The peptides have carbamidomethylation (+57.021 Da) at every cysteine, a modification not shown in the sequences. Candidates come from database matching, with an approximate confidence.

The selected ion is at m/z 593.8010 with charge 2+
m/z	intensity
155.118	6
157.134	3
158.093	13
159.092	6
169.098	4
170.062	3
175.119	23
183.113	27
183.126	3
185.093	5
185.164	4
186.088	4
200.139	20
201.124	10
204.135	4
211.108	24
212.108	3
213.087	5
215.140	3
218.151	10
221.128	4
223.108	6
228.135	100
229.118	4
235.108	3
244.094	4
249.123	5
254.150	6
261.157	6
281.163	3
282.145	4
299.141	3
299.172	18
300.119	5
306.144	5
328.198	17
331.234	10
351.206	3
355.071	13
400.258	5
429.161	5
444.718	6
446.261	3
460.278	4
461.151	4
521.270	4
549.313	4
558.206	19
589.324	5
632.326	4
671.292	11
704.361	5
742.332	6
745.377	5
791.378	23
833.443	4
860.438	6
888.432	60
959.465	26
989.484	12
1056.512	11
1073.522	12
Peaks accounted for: 218.151 y2; 331.234 y3; 460.278 y4; 589.324 y5; 791.378 y7; 888.432 y8; 444.718 y8++; 959.465 y9; 1073.522 y10; 228.135 b2; 299.172 b3; 201.124 y2-NH3; 211.108 b2-NH3; 281.163 b3-H2O; 282.145 b3-NH3; 200.139 a2; 158.093 NA-CO internal; 169.098 AP internal; 185.093 PS internal; 186.088 NA internal; 300.119 PSD internal; 429.161 PSDE internal; 461.151 SDEE internal; 558.206 PSDEE internal; 671.292 PSDEEI internal
Top hit: LNAPSDEEIAK
Confidence: confident, 99%
Modified residues: none
Formula: C50H83N13O20
Precursor mass error: -0.2 ppm
Neutral mass: 1185.587 Da
Order not shown by the fragments: S5-D6, A10-K11

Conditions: Digestion: trypsin. The instrument was Q Exactive.